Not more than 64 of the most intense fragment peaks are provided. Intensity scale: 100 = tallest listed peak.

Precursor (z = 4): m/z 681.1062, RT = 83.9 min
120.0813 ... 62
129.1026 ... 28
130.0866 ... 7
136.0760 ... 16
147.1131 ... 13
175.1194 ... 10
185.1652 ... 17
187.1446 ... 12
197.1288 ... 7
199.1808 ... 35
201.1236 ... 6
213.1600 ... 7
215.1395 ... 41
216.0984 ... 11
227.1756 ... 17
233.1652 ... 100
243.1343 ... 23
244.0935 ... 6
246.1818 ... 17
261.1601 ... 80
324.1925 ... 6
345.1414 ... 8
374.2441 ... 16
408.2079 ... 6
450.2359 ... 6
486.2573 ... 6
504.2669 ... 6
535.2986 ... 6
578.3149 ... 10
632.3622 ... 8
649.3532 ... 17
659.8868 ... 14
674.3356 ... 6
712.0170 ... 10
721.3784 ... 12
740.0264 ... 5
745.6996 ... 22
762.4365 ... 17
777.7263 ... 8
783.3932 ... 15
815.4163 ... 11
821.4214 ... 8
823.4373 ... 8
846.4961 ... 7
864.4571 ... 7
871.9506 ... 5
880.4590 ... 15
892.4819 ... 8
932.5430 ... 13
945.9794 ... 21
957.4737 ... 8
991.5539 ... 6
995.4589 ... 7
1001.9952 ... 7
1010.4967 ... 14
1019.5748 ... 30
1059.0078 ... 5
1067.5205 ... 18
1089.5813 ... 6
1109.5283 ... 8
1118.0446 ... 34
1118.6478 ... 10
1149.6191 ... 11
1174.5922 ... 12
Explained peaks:
ion	m/z
y1	147.1131
y2	246.1818
y4	504.2669
y5	632.3622
y7	846.4961
y9	1089.5813
y11²⁺	674.3356
y14²⁺	823.4373
y15²⁺	880.4590
y16²⁺	945.9794
y17²⁺	1010.4967
y18²⁺	1067.5205
y18³⁺	712.0170
y19²⁺	1118.0446
y19³⁺	745.6996
y20²⁺	1174.5922
y20³⁺	783.3932
b2	261.1601
b3	374.2441
y1-H2O	129.1026
y1-NH3	130.0866
y4-H2O	486.2573
y15-NH3²⁺	871.9506
y17-NH3²⁺	1001.9952
y18-NH3²⁺	1059.0078
y19-NH3²⁺	1109.5283
a2	233.1652
int LT-CO	187.1446
int LT-H2O	197.1288
int IL-CO	199.1808
int LT	215.1395
int TN	216.0984
int IL	227.1756
int NE	244.0935
int TNE	345.1414
immonium F	120.0813
What it could be:
- IFILTNEMNGLKEENETLKEEVK 0.99
PTMs: none | Calculated monoisotopic mass: 2720.3942 Da | Matched intensity: 69% | Cleavages seen: 15 of 22 | Organism: Homo sapiens | Neutral mass: 2720.396 Da

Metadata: The material is from Homo sapiens. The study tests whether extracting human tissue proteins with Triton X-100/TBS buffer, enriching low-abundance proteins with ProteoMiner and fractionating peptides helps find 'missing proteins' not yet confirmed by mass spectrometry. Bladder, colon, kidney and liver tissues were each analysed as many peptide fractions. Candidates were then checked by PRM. Experimental condition: material: bladder tissue; method: LC-MS/MS, Q Exactive HF. Proteins were digested with trypsin. Fragmentation type: HCD.